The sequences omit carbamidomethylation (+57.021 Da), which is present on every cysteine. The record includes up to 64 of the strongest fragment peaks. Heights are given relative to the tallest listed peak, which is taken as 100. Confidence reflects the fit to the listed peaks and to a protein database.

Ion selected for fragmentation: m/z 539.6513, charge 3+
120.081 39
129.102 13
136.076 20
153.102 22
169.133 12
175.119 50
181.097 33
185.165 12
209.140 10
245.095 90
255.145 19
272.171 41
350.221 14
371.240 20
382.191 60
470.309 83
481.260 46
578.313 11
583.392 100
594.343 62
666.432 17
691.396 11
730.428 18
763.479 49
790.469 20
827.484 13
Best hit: MLHVLPVPM[Oxidation]IVVPR, probability 99%
Explained intensity: 81% | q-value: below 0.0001 | Order not shown by the fragments: M1-H3
Fragment annotation:
ion	m/z
y5	583.392
internal PM[Oxidation]	245.095
y4	470.309
b5	594.343
b3	382.191
y1	175.119
y7-CH4SO	763.479
b4	481.260
y2	272.171
b7	790.469
y3	371.240
y2-NH3	255.145
y6	730.428
y6-CH4SO	666.432
internal LHV	350.221
y7	827.484
b6	691.396

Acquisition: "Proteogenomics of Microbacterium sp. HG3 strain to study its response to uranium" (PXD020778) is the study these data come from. The material is from Microbacterium sp. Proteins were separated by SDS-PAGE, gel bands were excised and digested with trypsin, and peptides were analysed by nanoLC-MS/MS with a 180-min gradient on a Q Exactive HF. Recorded for this sample: strain: HG3. Digest: trypsin. Spectra were acquired on Q Exactive HF.